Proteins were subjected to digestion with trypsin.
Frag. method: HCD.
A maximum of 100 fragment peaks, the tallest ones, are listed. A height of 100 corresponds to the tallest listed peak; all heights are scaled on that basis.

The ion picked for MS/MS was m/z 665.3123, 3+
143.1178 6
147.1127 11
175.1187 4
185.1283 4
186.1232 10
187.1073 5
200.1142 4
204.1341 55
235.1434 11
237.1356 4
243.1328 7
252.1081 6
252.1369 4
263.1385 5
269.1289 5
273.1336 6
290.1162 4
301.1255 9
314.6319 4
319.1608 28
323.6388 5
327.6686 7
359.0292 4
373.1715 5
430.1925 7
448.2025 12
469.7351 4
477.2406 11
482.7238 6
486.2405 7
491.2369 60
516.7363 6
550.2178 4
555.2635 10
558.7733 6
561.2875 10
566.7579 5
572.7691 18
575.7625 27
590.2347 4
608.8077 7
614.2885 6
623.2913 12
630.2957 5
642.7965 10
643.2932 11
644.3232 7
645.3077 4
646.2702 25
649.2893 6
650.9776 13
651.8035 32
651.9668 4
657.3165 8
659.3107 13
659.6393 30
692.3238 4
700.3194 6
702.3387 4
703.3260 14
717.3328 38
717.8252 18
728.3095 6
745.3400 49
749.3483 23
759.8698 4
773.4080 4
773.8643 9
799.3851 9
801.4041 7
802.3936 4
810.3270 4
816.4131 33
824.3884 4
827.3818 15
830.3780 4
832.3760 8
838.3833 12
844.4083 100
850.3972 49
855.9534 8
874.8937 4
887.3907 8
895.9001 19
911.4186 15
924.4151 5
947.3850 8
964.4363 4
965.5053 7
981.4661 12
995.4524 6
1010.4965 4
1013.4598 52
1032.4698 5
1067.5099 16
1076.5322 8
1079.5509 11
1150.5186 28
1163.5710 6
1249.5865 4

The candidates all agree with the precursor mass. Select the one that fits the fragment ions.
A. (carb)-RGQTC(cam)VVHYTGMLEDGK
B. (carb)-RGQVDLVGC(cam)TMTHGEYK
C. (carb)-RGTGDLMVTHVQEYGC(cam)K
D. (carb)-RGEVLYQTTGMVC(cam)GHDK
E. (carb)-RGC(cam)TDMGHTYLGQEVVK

Choice A ((carb)-RGQTC(cam)VVHYTGMLEDGK).

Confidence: firm
Peak assignments:
y1 147.11
y2-H2O 186.12
y2-NH3 187.11
b1 200.11
y2 204.13
int(VH) 237.14
int(LE) 243.13
int(TGM) 290.12
b5-H2O(2+) 314.63
y3 319.16
b5(2+) 323.64
b6(2+) 373.17
y4-H2O 430.19
y4 448.20
b8-NH3(2+) 482.72
b4 486.24
b8(2+) 491.24
y5 561.29
y10-H2O(2+) 566.76
b9(2+) 572.77
y10(2+) 575.76
b10-H2O(2+) 614.29
b10(2+) 623.29
b11-H2O(2+) 642.80
b11-NH3(2+) 643.29
b5 646.27
b11(2+) 651.80
precursor-H2O(3+) 659.31
precursor-NH3(3+) 659.64
y6 692.32
b6-NH3 728.31
b6 745.34
y7 749.35
b13(2+) 773.86
a7 816.41
b7-NH3 827.38
b14(2+) 838.38
b7 844.41
y8 850.40
b15-NH3(2+) 887.39
b15(2+) 895.90
b16(2+) 924.42
b8-NH3 964.44
b8 981.47
y9-H2O 995.45
y9 1013.46
y10 1150.52
y11 1249.59